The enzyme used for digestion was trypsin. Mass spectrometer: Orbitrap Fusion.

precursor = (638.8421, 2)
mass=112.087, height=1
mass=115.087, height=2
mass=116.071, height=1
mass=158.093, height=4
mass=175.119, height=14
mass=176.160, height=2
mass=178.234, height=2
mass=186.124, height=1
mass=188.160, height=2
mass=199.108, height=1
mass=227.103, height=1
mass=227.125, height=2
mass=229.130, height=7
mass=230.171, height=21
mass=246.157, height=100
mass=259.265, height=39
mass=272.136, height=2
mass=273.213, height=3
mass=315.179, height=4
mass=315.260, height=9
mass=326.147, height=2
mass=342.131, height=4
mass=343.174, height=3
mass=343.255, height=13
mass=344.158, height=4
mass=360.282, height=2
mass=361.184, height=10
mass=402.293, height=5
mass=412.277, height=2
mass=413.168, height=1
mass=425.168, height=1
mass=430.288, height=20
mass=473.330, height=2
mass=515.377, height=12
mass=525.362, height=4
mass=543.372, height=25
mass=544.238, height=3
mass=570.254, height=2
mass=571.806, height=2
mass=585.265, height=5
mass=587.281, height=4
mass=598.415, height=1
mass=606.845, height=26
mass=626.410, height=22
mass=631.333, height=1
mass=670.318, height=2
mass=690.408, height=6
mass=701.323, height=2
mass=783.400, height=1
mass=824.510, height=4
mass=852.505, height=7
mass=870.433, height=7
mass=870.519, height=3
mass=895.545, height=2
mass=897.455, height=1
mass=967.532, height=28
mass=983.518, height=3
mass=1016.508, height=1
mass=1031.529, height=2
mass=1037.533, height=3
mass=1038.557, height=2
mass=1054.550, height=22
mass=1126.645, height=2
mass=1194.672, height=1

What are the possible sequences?
[TMT6plex]-LSLM[Oxidation]PEN[Deamidated]AR
Probability: 99%
Competing matches: none

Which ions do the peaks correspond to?
175.119 -> y1 | 246.157 -> y2 | 361.184 -> y3 | 587.281 -> y5 | 343.255 -> b1 | 430.288 -> b2 | 543.372 -> b3 | 690.408 -> b4 | 1031.529 -> b7 | 158.093 -> y1-NH3 | 229.130 -> y2-NH3 | 343.174 -> y3-H2O | 344.158 -> y3-NH3 | 570.254 -> y5-NH3 | 670.318 -> y6-CH4SO | 783.400 -> y7-CH4SO | 870.433 -> y8-CH4SO | 412.277 -> b2-H2O | 525.362 -> b3-H2O | 626.410 -> b4-CH4SO | 852.505 -> b6-CH4SO | 967.532 -> b7-CH4SO | 315.260 -> a1 | 402.293 -> a2 | 515.377 -> a3 | 606.845 -> prec-CH4SO++ | 199.108 -> internal-PE-CO | 227.103 -> internal-PE | 342.131 -> internal-PEN[Deamidated] | 413.168 -> internal-PEN[Deamidated]A | 112.087 -> immonium R-NH3 | 230.171 -> whole tag

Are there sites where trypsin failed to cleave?
Count: 0.

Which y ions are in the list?
y1, y2, y3 and y5.

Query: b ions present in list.
b1, b2, b3, b4 and b7.